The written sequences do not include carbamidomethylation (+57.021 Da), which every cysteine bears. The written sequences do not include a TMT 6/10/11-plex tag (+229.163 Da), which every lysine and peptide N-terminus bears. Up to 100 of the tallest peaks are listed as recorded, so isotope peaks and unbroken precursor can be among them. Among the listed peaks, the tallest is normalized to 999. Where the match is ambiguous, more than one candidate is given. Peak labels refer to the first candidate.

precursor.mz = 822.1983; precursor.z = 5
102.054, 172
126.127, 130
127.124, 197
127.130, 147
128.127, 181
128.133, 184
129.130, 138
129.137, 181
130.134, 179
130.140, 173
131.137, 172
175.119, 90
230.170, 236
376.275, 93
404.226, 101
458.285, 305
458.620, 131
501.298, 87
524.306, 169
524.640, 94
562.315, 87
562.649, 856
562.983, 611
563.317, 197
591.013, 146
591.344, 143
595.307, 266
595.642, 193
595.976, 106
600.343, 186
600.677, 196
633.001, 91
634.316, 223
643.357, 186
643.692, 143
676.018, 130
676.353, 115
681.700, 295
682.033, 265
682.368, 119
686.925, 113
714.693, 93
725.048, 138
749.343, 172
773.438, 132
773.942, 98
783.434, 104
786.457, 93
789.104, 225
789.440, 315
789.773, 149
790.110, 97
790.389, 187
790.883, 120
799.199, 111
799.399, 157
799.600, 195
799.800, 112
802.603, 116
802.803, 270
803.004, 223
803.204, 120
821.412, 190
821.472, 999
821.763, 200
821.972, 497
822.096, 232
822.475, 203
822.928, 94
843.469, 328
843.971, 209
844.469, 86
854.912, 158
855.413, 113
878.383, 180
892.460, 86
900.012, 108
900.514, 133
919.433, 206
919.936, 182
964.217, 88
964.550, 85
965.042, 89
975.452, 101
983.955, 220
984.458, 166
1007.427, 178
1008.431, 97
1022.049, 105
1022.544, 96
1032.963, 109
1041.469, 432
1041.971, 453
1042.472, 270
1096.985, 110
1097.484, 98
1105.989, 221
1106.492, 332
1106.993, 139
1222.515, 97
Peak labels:
m/z 175.119: y(1) +R
m/z 404.226: y(3) +QT
m/z 634.316: y(5) +TE
m/z 749.343: y(6) +D
m/z 878.383: y(7) +E
m/z 1007.427: y(8) +E
m/z 1222.515: y(10) +SQ
m/z 790.389: y(11)++ +K
m/z 854.912: y(12)++ +E
m/z 919.433: y(13)++ +E
m/z 983.955: y(14)++ +E
m/z 1041.469: y(15)++ +D
m/z 1105.989: y(16)++ +E
m/z 686.925: b(6)++
m/z 458.285: b(6)+++
m/z 501.298: b(7)+++ +E
m/z 892.460: b(9)++ +S[Phospho]D
m/z 595.307: b(9)+++
m/z 633.001: b(10)+++ +L
m/z 676.018: b(11)+++ +E
m/z 1032.963: y(15)-NH3++
m/z 1096.985: y(16)-H2O++
m/z 843.469: b(9)-H3PO4++
m/z 900.012: b(10)-H3PO4++
m/z 1022.049: b(12)-H3PO4++
m/z 802.603: prec-H3PO4^5
m/z 102.054: immonium E
m/z 230.170: cleaved tag
m/z 126.127: tag reporter
m/z 127.124: tag reporter
m/z 127.130: tag reporter
m/z 128.127: tag reporter
m/z 128.133: tag reporter
m/z 129.130: tag reporter
m/z 129.137: tag reporter
m/z 130.134: tag reporter
m/z 130.140: tag reporter
m/z 131.137: tag reporter
m/z 458.620: b(6)+++ isotope
m/z 595.642: b(9)+++ isotope
m/z 595.976: b(9)+++ 2nd isotope
m/z 676.353: b(11)+++ isotope
m/z 802.803: prec-H3PO4^5 isotope
m/z 803.004: prec-H3PO4^5 2nd isotope
m/z 803.204: prec-H3PO4^5 3rd isotope
m/z 843.971: b(9)-H3PO4++ isotope
m/z 844.469: b(9)-H3PO4++ 2nd isotope
m/z 855.413: y(12)++ isotope
m/z 900.514: b(10)-H3PO4++ isotope
m/z 919.936: y(13)++ isotope
m/z 984.458: y(14)++ isotope
m/z 1008.431: y(8) isotope
m/z 1022.544: b(12)-H3PO4++ isotope
m/z 1041.971: y(15)++ isotope
m/z 1042.472: y(15)++ 2nd isotope
m/z 1097.484: y(16)-H2O++ isotope
m/z 1106.492: y(16)++ isotope
m/z 1106.993: y(16)++ 2nd isotope
Proposed sequence: KKPSEDES[Phospho]DLEDEEEKSQEEDTEQTR (strong, 90%) or KKPS[Phospho]EDESDLEDEEEKSQEEDTEQTR (very weak, 5%)
PTMs: phosphorylation on S8
Formula: C155[13C]16H277N38[15N]4O71P
Matched intensity: 54%
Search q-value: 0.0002
Precursor neutral mass: 4105.955 Da

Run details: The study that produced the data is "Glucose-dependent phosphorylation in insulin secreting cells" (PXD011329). The sample analysed here came from Rattus norvegicus. Sample details: strain: INS-1E; material: cell lysate; medium: Krebs-Ringer bicarbonate HEPES buffer; extract: TiO2 phosphopeptide-enriched; multiplexed conditions: high glucose 16.7 mM and low glucose 2.5 mM at 5, 30 and 60 min. Digest: trypsin. Spectrometer: LTQ Orbitrap Elite.